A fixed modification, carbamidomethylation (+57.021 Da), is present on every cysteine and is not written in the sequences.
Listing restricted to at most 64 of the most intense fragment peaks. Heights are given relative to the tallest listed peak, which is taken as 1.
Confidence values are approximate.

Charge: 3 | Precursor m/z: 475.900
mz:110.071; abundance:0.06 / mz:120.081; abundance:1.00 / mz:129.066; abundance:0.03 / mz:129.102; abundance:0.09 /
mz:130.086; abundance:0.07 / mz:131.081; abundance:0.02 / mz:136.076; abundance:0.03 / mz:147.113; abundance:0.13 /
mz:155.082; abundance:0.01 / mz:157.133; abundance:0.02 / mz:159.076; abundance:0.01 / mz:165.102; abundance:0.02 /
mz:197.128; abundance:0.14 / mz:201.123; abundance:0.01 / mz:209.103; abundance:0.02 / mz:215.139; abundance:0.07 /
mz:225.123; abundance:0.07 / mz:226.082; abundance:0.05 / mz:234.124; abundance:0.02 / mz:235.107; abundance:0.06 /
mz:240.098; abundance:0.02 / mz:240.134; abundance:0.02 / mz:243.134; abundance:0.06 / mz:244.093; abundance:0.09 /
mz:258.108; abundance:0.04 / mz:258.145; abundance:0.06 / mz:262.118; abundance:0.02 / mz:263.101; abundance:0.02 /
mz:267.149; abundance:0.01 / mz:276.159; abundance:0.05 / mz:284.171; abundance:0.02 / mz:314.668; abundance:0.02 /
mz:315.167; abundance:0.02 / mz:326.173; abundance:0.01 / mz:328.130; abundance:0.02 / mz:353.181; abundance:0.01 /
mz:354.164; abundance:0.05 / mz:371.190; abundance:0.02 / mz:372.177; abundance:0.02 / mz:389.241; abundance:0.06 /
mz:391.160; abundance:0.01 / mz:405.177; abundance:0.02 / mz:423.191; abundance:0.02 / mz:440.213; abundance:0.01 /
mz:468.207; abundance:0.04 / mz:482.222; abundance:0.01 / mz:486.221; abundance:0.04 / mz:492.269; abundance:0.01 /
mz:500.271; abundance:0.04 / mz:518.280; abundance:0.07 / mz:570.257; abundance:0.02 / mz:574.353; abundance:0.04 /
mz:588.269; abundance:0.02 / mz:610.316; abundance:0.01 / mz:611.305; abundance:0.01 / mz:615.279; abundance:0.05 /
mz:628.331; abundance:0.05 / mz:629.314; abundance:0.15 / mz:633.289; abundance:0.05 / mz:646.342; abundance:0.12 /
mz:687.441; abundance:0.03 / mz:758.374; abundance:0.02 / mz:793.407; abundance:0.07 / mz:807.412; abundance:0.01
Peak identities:
y1 147.11
y2 276.16
y3 389.24
y4 518.28
y5 646.34
y6 793.41
b2 243.13
b3 372.18
b4 486.22
b5 633.29
y1-H2O 129.10
y1-NH3 130.09
y2-H2O 258.15
y4-H2O 500.27
y5-H2O 628.33
y5-NH3 629.31
y5-H2O^2+ 314.67
b2-H2O 225.12
b3-H2O 354.16
b4-H2O 468.21
b5-H2O 615.28
a2 215.14
int(EN-H2O) 226.08
int(NF-CO) 234.12
int(QE-H2O) 240.10
int(EN) 244.09
int(QE) 258.11
int(NF) 262.12
int(QEL-H2O) 353.18
int(QEL) 371.19
int(ENF) 391.16
int(FQE) 405.18
Imm-F 120.08
Top hit: ELENFFQELEK
Probability correct: 0.99
Other possibilities: none found
Mods: none | Formula: C65H96N14O22 | Intensity explained: 78% | Cleavages seen: 9 of 10 | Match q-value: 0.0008 | Measured neutral mass: 1424.678 Da

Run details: The study's record names Homo sapiens and Mus musculus. The sample: strain: C57BL/6; material: cerebellum; genotype: Sacs knockout; extract: whole tissue lysate (8 M urea); method: Orbitrap Exploris 480. enzyme=trypsin. Note that fragmentation was by HCD.